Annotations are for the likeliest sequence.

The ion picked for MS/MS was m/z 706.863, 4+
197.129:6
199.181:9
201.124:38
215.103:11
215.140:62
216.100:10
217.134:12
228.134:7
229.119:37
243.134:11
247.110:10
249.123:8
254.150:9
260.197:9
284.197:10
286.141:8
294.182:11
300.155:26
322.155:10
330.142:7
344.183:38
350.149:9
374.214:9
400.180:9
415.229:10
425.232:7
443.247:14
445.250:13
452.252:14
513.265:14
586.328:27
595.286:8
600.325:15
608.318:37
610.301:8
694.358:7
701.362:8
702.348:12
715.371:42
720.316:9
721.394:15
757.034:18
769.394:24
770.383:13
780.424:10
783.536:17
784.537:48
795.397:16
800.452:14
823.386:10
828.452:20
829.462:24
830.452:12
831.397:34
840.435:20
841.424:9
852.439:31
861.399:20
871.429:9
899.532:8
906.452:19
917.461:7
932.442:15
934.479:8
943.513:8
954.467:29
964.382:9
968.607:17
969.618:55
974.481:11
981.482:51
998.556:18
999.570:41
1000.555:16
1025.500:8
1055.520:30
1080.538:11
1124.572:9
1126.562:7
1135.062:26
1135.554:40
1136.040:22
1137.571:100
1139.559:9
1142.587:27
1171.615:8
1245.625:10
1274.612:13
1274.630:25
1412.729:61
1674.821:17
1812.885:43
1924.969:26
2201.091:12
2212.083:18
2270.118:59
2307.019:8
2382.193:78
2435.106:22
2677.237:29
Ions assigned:
374.214 → y3 +AQR
445.250 → y4 +A
608.318 → y5 +Y
721.394 → y6 +L
852.439 → y7 +M
981.482 → y8 +E
1080.538 → y9 +V
1137.571 → y10 +G
1274.630 → y11 +H
694.358 → y12(2+) +I
1674.821 → y15 +DAT
906.452 → y16(2+) +H
1924.969 → y17 +L
2212.083 → y20 +GTE
1135.062 → y21(2+) +G
757.034 → y21(3+)
2382.193 → y22 +I
215.140 → b2 +TI
344.183 → b3 +E
443.247 → b4 +V
841.424 → b24(3+)
954.467 → y17-NH3(2+)
1126.562 → y21-NH3(2+)
197.129 → b2-H2O
425.232 → b4-H2O
702.348 → parent-H2O(4+)
216.100 → GGT internal
228.134 → IGG internal
286.141 → GVE internal
1135.554 → y21(2+) isotope
Best candidate: TIEVIGGTELHDATIHGVEMLYAAQR
Est. probability: 99%
Modified residues: none; Formula: C123H198N34O40S; Monoisotopic mass: 2823.4225 Da; Intensity explained: 37%; Bonds covered: 19 of 25; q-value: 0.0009; Protein: Inter-alpha-trypsin inhibitor heavy chain H3 (itih3a.1, A0A8M1N625); Residues: 325-350; Organism: Danio rerio; Neutral mass: 2823.423 Da; Stretches of unproven order: T1-I2, G7-E9, D12-T14, Q25-R26

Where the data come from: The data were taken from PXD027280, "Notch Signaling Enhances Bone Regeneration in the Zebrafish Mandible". Sample organism: Danio rerio. Recorded for this sample: material: regenerating mandible tissue. Proteolysis was carried out with trypsin. Measured on Q Exactive HF. Fragments with a clear isotope pattern were recalculated as singly charged ions.